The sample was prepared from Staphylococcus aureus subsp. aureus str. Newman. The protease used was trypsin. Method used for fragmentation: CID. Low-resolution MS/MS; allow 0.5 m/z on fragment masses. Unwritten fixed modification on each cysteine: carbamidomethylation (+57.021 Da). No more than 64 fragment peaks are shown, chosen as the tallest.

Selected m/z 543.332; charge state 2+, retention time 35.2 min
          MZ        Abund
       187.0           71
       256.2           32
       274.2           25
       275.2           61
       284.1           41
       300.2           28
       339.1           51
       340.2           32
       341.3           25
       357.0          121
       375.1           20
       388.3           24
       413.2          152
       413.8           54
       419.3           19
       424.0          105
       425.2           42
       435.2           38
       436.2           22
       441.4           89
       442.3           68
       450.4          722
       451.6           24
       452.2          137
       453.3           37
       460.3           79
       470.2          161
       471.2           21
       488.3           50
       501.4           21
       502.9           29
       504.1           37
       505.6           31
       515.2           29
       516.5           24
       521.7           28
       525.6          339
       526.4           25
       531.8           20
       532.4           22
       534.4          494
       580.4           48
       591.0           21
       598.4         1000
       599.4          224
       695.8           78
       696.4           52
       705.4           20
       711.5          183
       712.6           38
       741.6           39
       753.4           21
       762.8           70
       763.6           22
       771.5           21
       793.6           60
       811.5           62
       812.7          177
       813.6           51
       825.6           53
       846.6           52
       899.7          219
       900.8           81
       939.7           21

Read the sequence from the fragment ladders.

From precursor m/z 543.332 and charge 2+, the neutral mass comes to 1084.649 Da.

y ladder (C-terminus first), start = water + proton (19.018):
y2 275.2: +256.2 = a gap consistent with K/Q + K/Q
y3 388.3: +113.1 = L/I
y4 501.4: +113.1 = L/I
y5 598.4: +97.0 = P
y6 711.5: +113.1 = L/I
y7 812.7: +101.2 = T
y8 899.7: +87.0 = S
Last y -> MH+ (whole peptide): 186.0 = tentatively W, or A + D, or E + G, or S + V, order unknown

b ladder as read from the N-terminus, with a proton (1.007) as the base:
b? 187.0: +186.0 = tentatively W, or A + D, or E + G, or S + V, order unknown
b? 274.2: +87.2 = S
b? 375.1: +100.9 = T
b? 488.3: +113.2 = L/I
b? 811.5: +323.2 = tentatively C(+57.02) + Y, or H + W, order unknown
b? 939.7: +128.2 = K/Q
What is left from the last b ion to MH+ less water: 127.9 = K/Q

Together the steps give [186.0]STLPLL(K/Q)(K/Q), with each open stretch written as its mass. Any L could be I.

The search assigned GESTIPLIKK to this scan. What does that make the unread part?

Gap 186.0 -> GE (186.064)
Its calculated mass is 1084.649 Da, and the precursor gives 1084.649.

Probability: 99%
Ion assignments: b2 at 187.0; b3-H2O at 256.2; b3 at 274.2; y2 at 275.2; b4 at 375.1; y3 at 388.3; y8-H2O^2 at 441.4; y8^2 at 450.4; a5 at 460.3; b5-H2O at 470.2; b5-H2O+i at 471.2; b5 at 488.3; y4 at 501.4; precursor-H2O^2 at 534.4; y5 at 598.4; y5+i at 599.4; y6 at 711.5; y6+i at 712.6; b8 at 811.5; y7 at 812.7; y7+i at 813.6; y8 at 899.7; y8+i at 900.8; b9 at 939.7